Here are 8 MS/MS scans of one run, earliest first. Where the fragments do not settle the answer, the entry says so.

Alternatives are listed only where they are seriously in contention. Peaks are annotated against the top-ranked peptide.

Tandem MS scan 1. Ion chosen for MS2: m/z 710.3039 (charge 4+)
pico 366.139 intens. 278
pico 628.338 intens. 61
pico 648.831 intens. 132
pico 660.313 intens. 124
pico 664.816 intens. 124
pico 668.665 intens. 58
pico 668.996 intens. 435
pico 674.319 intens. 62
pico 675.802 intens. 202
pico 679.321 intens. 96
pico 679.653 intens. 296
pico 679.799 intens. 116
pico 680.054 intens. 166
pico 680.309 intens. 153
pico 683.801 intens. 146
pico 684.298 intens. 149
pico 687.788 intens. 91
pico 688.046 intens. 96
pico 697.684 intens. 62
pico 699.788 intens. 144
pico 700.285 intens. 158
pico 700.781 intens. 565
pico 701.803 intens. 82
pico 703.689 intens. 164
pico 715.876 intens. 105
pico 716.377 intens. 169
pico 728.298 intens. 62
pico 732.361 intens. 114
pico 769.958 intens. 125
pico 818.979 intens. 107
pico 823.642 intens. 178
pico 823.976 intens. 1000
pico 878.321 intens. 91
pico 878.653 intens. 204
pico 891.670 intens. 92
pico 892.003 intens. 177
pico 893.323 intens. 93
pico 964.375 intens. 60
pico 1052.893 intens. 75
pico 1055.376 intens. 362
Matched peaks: nothing assigned
Suggested sequence: no peptide assigned

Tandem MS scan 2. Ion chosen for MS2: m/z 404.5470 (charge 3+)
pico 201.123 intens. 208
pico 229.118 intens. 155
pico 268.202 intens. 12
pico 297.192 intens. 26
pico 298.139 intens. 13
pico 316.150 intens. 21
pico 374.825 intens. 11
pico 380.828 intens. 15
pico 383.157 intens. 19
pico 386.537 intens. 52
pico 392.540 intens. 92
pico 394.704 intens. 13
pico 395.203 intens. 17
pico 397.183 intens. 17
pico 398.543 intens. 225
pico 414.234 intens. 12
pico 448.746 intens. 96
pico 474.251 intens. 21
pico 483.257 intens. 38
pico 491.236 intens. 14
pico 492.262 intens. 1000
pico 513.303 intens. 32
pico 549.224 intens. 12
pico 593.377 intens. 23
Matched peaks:
- 593.377: y5
- 297.192: y5++
- 448.746: y8++
- 492.262: y9++
- 229.118: b2
- 316.150: b3
- 483.257: y9-H2O++
- 298.139: b3-H2O
- 201.123: a2
- 398.543: precursor-H2O+++
Suggested sequence: DLSSSEPVHIK - moderate

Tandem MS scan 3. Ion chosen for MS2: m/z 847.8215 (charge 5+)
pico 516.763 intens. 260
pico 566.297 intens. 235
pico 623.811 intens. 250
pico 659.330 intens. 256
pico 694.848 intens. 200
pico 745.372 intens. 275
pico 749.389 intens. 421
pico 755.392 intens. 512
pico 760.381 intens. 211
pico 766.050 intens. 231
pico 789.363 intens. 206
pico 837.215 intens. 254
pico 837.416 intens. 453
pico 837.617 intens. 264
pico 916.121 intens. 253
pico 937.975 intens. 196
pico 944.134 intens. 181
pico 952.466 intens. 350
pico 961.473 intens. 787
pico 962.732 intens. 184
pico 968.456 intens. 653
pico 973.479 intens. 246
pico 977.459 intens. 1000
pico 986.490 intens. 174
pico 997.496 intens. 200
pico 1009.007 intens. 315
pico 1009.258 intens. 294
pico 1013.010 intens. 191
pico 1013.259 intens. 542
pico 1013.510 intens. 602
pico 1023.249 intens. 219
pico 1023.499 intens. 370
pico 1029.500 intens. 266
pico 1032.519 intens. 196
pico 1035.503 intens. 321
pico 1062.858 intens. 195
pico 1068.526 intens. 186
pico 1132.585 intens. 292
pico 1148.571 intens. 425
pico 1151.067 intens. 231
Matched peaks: nothing assigned
Suggested sequence: unidentified

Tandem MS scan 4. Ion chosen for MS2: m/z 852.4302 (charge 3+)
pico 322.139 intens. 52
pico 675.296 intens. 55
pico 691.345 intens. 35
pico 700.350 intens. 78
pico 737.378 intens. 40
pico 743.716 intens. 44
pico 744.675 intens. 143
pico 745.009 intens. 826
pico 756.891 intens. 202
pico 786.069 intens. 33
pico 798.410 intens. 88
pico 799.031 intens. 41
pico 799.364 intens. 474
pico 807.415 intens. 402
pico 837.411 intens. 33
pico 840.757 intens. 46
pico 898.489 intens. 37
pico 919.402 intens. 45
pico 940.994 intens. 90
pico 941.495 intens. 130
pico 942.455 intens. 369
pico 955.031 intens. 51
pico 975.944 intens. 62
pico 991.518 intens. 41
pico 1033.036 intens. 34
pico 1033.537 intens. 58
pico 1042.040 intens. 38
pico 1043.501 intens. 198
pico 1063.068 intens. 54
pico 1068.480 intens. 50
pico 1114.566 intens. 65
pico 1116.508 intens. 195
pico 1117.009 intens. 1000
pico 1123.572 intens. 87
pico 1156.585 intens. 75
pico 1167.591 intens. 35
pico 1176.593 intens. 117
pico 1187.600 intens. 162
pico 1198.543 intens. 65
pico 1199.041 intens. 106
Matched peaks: nothing assigned
Suggested sequence: no confident match

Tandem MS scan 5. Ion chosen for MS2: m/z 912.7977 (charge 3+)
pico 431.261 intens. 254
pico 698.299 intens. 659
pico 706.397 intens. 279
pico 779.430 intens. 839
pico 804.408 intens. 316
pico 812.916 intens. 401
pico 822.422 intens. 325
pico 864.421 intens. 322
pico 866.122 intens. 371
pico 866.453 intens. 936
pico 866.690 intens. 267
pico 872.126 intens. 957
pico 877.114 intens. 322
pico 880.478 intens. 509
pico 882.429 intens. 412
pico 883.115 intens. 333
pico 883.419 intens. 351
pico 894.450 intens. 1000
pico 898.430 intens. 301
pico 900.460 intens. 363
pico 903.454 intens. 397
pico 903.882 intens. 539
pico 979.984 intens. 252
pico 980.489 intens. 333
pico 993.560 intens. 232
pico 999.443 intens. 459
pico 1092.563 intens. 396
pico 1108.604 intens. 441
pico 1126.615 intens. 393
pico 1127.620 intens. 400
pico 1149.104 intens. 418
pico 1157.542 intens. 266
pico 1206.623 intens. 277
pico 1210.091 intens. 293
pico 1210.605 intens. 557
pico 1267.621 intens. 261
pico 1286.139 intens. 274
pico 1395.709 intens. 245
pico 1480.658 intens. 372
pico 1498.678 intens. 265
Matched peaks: nothing assigned
Suggested sequence: not identified

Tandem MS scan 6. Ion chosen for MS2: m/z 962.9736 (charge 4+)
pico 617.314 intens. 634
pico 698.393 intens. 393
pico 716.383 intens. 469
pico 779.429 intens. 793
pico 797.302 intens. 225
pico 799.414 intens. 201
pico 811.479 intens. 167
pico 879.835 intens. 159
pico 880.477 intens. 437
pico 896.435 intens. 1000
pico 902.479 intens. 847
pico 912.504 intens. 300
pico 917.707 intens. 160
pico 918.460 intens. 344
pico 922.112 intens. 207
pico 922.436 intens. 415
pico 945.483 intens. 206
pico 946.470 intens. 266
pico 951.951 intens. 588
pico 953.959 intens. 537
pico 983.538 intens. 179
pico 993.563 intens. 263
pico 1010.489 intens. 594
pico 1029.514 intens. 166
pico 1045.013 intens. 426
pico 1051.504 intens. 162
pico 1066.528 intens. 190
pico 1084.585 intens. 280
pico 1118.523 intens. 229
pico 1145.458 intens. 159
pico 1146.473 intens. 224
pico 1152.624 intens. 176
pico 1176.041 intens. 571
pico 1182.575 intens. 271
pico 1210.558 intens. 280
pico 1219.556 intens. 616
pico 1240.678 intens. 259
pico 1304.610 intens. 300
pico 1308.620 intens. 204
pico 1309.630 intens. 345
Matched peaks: nothing assigned
Suggested sequence: no reliable match

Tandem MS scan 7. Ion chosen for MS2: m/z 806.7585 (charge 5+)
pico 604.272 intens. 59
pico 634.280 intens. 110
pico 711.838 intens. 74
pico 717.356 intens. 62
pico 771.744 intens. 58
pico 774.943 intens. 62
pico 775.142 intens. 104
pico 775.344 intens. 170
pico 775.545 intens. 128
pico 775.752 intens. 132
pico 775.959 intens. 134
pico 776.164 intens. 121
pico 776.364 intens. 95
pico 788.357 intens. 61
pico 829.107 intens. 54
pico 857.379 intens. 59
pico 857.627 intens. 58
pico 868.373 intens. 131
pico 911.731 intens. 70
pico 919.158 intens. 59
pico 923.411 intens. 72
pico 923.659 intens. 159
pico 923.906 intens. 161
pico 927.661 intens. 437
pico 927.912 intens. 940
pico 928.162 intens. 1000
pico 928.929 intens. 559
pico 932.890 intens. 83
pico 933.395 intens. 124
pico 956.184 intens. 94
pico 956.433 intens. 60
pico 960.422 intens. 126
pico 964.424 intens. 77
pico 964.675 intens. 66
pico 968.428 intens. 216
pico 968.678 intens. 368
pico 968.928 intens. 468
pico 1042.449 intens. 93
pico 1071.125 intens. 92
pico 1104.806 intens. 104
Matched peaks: nothing assigned
Suggested sequence: no confident match

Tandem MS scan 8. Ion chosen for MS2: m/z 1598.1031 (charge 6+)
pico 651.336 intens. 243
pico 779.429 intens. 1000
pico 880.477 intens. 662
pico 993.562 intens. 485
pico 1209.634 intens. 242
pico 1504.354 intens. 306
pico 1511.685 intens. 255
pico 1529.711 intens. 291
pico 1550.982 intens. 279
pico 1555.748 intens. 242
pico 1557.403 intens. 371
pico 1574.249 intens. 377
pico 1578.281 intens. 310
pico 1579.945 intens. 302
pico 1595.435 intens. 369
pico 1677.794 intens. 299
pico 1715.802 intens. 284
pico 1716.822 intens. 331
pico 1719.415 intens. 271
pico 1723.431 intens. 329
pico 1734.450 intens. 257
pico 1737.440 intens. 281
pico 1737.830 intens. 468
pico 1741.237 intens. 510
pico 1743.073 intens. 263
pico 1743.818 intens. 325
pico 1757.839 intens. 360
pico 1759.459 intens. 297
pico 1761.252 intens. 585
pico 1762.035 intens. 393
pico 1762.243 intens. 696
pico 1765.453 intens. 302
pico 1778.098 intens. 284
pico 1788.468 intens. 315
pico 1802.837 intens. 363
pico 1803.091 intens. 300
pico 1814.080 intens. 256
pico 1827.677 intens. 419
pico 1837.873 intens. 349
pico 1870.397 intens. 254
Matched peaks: nothing assigned
Suggested sequence: no reliable match

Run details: Sampled organism(s): Mus musculus. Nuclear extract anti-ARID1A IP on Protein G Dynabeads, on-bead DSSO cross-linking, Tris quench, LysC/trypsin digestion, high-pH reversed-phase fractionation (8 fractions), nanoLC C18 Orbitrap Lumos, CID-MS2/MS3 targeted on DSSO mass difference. Enzymatic digestion was performed using trypsin. The instrument in this experiment was Orbitrap Fusion Lumos; ions were fragmented by CID.